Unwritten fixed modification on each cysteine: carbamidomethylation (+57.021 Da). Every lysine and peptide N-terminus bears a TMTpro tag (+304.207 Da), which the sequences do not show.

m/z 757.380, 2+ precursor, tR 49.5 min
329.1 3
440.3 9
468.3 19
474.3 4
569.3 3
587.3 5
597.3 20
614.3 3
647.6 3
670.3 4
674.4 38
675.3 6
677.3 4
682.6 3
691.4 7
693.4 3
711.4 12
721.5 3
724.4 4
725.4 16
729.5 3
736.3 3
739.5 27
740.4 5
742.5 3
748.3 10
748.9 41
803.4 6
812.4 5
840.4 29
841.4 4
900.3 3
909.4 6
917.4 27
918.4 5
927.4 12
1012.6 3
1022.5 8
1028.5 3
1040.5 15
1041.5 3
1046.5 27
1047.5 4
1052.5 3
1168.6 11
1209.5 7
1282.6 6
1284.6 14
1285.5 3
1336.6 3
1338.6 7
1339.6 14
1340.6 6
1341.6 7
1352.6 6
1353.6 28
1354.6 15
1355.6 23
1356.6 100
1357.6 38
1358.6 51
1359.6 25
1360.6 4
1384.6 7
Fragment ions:
474.3,y4
587.3,y5
674.4,y6
803.4,y7
917.4,y8
1046.5,y9
468.3,b1
597.3,b2
711.4,b3
840.4,b4
927.4,b5
1040.5,b6
1168.6,b7
1282.6,b8
1339.6,b9
329.1,y3-NH3
900.3,y8-NH3
1028.5,y9-H2O
693.4,b3-H2O
909.4,b5-H2O
1022.5,b6-H2O
440.3,a1
812.4,a4
1012.6,a6
748.3,p-H2O++
675.3,y6 iso1
841.4,b4 iso1
918.4,y8 iso1
1041.5,b6 iso1
1047.5,y9 iso1
1340.6,b9 iso1
Best candidate: YENESLQNGR
Est. probability: 99%
Elemental formula: C57[13C]7H101N17[15N]2O23
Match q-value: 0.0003
Source protein: Proliferation marker protein Ki-67 (MKI67, P46013)
Residues: 97-106

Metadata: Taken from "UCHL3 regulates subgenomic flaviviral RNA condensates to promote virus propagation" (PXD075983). The biological material was derived from Homo sapiens. Sample details: strain: HEK293; material: streptavidin pulldown of cell lysate; extract: biotinylated proteins (BASU proximity labelling, streptavidin enrichment); mixed conditions: ZIKV sfRNA-BoxB or control RNA motif, Zika virus or mock infection. The protease used was trypsin. Acquisition: CID on Q Exactive HF. Fragments were measured at unit resolution, so match them within 0.5 m/z.